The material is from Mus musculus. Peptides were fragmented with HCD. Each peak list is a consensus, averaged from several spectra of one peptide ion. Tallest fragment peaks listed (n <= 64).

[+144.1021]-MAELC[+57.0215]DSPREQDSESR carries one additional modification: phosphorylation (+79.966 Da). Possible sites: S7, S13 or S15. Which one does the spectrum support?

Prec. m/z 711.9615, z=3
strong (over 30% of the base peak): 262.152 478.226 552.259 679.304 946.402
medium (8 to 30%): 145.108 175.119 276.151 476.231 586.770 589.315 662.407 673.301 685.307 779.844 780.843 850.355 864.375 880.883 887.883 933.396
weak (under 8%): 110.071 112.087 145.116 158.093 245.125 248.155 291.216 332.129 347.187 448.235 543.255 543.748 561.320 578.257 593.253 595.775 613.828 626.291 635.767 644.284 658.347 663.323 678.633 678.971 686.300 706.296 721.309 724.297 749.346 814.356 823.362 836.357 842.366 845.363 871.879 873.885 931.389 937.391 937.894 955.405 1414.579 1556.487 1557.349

The modification is located at S7, i.e. [+144.1021]-MAELC[+57.0215]DS[+79.9663]PREQDSESR. There is a fit between y4 at 478.226, y9^2+ at 552.259 and y7 at 850.355 and S7, and none between y4 at 478.226, y9^2+ at 552.259 and y7 at 850.355 and S13. y2 at 262.152, y4 at 478.226 and y9^2+ at 552.259: consistent with S7, not with S15.

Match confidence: 0.99
Labelled peaks:
112.087 → imm(R-NH3)
145.108 → cleaved tag
158.093 → y1-NH3
175.119 → y1
245.125 → y2-NH3
248.155 → a1
262.152 → y2
276.151 → b1
347.187 → b2
448.235 → a3
476.231 → b3
478.226 → y4
543.255 → y9-H2O^2+
543.748 → y9-NH3^2+
552.259 → y9^2+
561.320 → a4
586.770 → y10-H3PO4^2+
589.315 → b4
593.253 → y5
626.291 → internal PREQD
644.284 → y11-H3PO4^2+
679.304 → precursor-H3PO4^3+
721.309 → y6
724.297 → y12-H3PO4^2+
749.346 → b5
779.844 → b12-H3PO4^2+
780.843 → y13-H3PO4^2+
823.362 → b13-H3PO4^2+
845.363 → y14-H3PO4^2+
850.355 → y7
864.375 → b6
880.883 → y15-H3PO4^2+
887.883 → b14-H3PO4^2+
931.389 → b15-H3PO4^2+
933.396 → b7-H3PO4